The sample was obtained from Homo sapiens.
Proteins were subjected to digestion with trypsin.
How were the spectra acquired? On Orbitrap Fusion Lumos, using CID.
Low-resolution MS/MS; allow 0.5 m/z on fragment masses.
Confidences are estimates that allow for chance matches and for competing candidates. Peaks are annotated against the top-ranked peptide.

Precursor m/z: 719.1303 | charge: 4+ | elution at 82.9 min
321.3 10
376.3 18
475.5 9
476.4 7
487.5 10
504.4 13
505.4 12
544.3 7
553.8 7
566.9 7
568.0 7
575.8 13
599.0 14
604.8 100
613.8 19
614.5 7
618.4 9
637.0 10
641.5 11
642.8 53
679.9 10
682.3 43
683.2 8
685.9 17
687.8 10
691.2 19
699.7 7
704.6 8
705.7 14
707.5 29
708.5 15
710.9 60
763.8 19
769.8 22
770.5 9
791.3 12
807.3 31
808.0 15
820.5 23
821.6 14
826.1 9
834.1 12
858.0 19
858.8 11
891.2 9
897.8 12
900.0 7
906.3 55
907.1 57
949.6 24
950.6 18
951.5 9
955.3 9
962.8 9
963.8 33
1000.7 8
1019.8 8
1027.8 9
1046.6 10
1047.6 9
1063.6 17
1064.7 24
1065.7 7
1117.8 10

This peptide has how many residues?
A total of 20 residues.

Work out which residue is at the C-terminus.
K = lysine.

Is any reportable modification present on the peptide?
Yes, it is modified: a TMT 6/10/11-plex tag on the N-terminus and a TMT 6/10/11-plex tag on K20.

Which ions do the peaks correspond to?
321.3 y3^2 | 376.3 y1 | 504.4 y2 | 544.3 b3 | 641.5 y3 | 707.5 b4 | 708.5 b4+i | 763.8 y10^2 | 807.3 y11^2 | 820.5 b5 | 821.6 b5+i | 906.3 y13^2 | 949.6 b6 | 950.6 b6+i | 1000.7 b15-18^2 | 1027.8 y15^2 | 1046.6 b7-17 | 1063.6 b7

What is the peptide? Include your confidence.
[+229.1629]-VQSYLENPTSYHLQQSQHQK[+229.1629]
Reliability: 99%

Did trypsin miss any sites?
None present.

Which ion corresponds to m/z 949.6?
Ion b6 is the peak at m/z 949.6: the first 6 residues (VQSYLE), charge 1+.